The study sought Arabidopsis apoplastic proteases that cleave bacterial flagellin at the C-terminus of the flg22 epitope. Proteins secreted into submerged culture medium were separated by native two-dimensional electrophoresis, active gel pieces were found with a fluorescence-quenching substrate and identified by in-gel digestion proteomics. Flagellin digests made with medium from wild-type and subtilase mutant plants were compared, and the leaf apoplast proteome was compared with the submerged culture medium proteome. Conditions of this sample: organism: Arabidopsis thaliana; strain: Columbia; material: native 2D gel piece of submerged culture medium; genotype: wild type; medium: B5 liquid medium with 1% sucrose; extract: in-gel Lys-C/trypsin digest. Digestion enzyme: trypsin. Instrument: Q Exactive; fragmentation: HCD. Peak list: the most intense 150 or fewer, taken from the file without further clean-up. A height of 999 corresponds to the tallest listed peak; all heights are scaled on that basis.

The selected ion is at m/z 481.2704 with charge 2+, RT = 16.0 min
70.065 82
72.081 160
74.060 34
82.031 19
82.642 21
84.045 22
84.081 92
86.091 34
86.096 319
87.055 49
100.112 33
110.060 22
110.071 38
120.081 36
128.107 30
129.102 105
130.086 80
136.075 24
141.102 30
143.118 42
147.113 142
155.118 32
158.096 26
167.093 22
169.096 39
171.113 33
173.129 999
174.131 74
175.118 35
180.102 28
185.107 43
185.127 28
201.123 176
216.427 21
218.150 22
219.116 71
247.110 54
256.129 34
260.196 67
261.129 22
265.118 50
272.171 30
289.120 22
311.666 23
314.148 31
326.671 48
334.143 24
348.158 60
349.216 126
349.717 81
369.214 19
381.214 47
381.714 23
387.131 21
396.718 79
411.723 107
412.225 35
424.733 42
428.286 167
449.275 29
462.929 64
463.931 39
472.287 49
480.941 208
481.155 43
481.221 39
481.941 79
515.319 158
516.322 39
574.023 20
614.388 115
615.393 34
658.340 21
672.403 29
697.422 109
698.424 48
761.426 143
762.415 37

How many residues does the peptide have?
Number of residues: 9.

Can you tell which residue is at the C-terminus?
It is lysine (K).

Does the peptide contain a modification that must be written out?
Yes. The peptide carries the following: oxidation on M3.

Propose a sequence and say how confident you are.
  SIM(ox)VSPALK | 0.90

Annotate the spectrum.
ion	m/z
a2	173.13
Imm-L/I	86.10
b2	201.12
y4	428.29
Imm-V	72.08
y5	515.32
y7	761.43
y1	147.11
y7-CH4SO^2+	349.22
y6	614.39
y7-CH4SO	697.42
y1-H2O	129.10
Imm-K-NH3	84.08
Imm-P	70.07
y7-CH4SO^2+ 13C	349.72
y1-NH3	130.09
a2 13C	174.13
internal M(ox)V-CO	219.12
y2	260.20
b3	348.16
internal M(ox)V	247.11
y7-CH4SO 13C	698.42
y7^2+	381.21
y5 13C	516.32
internal PA	169.10
y6 13C	615.39
internal SPA	256.13
internal PA-CO	141.10
precursor-CH4SO^2+	449.28
internal AL	185.13
internal M(ox)VS	334.14
y7^2+ 13C	381.71
internal IM(ox)	261.13
internal SPAL	369.21